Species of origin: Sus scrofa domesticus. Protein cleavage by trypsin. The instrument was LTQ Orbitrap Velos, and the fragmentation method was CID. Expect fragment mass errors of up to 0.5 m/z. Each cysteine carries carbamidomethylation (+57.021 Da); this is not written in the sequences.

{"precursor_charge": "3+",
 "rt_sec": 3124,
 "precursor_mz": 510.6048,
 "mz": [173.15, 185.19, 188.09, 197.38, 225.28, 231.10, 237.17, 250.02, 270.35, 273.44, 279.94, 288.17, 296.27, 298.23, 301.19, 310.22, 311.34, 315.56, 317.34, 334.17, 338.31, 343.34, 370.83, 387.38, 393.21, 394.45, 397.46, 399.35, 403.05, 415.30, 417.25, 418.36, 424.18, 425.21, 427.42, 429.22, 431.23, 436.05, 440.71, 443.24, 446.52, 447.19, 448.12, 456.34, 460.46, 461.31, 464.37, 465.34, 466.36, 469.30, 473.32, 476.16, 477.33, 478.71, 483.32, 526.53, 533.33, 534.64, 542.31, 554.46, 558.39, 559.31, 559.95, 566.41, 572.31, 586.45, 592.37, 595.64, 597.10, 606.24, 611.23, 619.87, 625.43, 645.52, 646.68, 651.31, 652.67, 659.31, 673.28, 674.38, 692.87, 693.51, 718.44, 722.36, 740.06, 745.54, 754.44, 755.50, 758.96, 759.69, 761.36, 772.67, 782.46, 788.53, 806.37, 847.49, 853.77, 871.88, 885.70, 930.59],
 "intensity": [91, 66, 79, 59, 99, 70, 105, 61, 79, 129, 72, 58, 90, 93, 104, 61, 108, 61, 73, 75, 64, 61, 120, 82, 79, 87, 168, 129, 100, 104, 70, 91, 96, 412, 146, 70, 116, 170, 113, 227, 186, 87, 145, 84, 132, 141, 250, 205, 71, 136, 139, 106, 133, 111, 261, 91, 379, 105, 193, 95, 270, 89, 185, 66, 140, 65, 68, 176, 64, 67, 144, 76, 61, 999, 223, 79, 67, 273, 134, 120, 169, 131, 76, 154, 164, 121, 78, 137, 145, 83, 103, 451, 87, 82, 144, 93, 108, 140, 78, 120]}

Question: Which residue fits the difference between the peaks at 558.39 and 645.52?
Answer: The gap is 87.13, which matches serine (S), residue mass 87.03.

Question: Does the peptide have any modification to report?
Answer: Nope.

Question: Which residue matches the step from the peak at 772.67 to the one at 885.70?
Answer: The observed gap, 113.03, agrees with the residue mass of leucine or isoleucine (L/I), 113.08.

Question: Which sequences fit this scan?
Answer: CSQPVSILSPNSLK
Match confidence: 99%

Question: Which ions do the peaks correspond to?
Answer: 279.94 (y5++) | 461.31 (y4) | 473.32 (b4) | 558.39 (y5) | 559.31 (y5 13C) | 572.31 (b5) | 592.37 (b11++) | 645.52 (y6) | 646.68 (y6 13C) | 659.31 (b6) | 754.44 (b7-H2O) | 772.67 (b7) | 885.70 (b8)

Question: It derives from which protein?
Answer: Acrosin-binding protein (ACRBP, Q29016), residues 123 to 136; number of other genes with the same peptide: 1.

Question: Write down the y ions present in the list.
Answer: y4, y5 and y6.